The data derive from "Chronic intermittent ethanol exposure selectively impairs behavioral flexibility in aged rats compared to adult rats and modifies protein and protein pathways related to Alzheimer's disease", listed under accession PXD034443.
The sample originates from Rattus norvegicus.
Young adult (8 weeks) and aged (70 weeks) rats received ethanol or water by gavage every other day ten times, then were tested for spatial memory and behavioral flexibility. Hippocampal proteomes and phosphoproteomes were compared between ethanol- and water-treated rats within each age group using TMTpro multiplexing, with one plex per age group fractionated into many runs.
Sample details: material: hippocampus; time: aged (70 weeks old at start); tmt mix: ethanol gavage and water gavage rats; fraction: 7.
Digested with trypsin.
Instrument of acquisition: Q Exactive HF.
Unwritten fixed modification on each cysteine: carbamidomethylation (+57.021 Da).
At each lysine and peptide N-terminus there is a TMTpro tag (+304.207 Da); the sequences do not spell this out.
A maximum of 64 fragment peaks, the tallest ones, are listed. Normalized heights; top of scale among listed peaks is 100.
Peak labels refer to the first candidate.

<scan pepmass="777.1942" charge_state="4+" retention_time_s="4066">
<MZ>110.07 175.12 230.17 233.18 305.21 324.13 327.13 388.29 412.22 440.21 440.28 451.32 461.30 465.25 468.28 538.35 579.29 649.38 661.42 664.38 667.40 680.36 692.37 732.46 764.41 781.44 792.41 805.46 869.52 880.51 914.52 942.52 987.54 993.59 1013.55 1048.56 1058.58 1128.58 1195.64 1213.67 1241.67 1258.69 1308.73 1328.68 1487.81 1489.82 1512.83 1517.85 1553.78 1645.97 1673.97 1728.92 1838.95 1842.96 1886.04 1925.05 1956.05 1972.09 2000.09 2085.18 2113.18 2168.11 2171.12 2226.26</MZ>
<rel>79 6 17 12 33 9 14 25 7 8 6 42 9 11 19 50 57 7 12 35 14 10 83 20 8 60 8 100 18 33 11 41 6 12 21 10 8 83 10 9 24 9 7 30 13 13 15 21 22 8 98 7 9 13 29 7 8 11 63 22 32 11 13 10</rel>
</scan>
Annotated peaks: 451.32 = y1+ +K; 538.35 = y2+ +S; 667.40 = y3+ +E; 781.44 = y4+ +N; 880.51 = y5+ +V; 993.59 = y6+ +L; 465.25 = b1+ +C; 579.29 = b2+ +N; 692.37 = b3+ +I; 805.46 = b4+ +L; 942.52 = b5+ +H; 1013.55 = b6+ +A; 1128.58 = b7+ +D; 1241.67 = b8+ +I; 1673.97 = b9+ +K; 1886.04 = b11+ +PD; 2000.09 = b12+ +N; 2113.18 = b13+ +I; 2226.26 = b14+ +L; 649.38 = y3-H2O+; 764.41 = y4-NH3+; 664.38 = a3+; 914.52 = a5+; 1213.67 = a8+; 1645.97 = a9+; 1972.09 = a12+; 2085.18 = a13+; 324.13 = int HAD; 327.13 = int PDN; 440.21 = int PDNI; 661.42 = int DIK; 732.46 = int ADIK; 110.07 = H immonium; 305.21 = intact tag
Peptide call: CNILHADIKPDNILVNESK
Est. probability: 99%
Modified residues: only the fixed ones; Precursor error: +0.1 ppm; Backbone bonds with an ion: 17 of 18; Measured neutral mass: 3104.748 Da